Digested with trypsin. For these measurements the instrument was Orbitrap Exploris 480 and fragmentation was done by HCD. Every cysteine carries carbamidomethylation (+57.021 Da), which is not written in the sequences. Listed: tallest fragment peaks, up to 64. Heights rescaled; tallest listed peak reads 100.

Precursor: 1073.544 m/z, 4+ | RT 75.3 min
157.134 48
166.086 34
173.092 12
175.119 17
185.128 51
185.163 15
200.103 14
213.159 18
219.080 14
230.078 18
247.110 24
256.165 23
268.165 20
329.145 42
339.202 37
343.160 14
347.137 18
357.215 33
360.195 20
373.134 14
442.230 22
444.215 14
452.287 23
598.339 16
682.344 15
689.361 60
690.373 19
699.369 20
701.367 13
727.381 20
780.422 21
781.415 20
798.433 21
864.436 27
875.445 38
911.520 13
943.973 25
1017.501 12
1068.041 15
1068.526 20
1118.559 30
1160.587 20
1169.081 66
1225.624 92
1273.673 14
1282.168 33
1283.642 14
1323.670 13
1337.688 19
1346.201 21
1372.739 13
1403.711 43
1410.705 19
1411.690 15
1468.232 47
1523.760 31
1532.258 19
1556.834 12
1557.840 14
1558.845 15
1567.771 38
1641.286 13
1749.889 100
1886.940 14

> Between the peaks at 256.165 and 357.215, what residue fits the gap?
The distance between the peaks is 101.050, which fits the residue mass of threonine (T), 101.048.

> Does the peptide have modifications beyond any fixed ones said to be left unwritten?
Yes; oxidation on M11.

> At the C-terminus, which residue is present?
Arginine, i.e. R.

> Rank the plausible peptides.
ALATLNDVIVM[Oxidation]AQEDQILTTTFHPELSGTTSIHEYFLR
Estimated probability: 99%
Lower-ranked matches: none found

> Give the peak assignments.
157.134 a2 | 173.092 internal-AT | 175.119 y1 | 185.128 b2 | 185.163 internal-VI-CO | 200.103 internal-AQ | 213.159 internal-VI | 219.080 internal-M[Oxidation]A | 230.078 internal-ND | 247.110 internal-VM[Oxidation] | 256.165 b3 | 329.145 internal-NDV | 339.202 b4-H2O | 343.160 internal-LND | 347.137 internal-M[Oxidation]AQ | 357.215 b4 | 360.195 internal-IVM[Oxidation] | 373.134 internal-QED | 442.230 internal-LNDV | 452.287 b5-H2O | 598.339 y4 | 682.344 b7-NH3 | 699.369 b7 | 727.381 y5 | 780.422 b8-H2O | 781.415 b8-NH3 | 798.433 b8 | 864.436 y6 | 875.445 y15++ | 911.520 b9 | 943.973 y16++ | 1017.501 y17++ | 1068.041 y18++ | 1118.559 y19++ | 1169.081 y20++ | 1225.624 y21++ | 1282.168 y22++ | 1323.670 y11 | 1337.688 y23-NH3++ | 1346.201 y23++ | 1403.711 y24++ | 1410.705 y12 | 1468.232 y25++ | 1532.258 y26++ | 1567.771 y27++ | 1641.286 y28++ | 1749.889 y15 | 1886.940 y16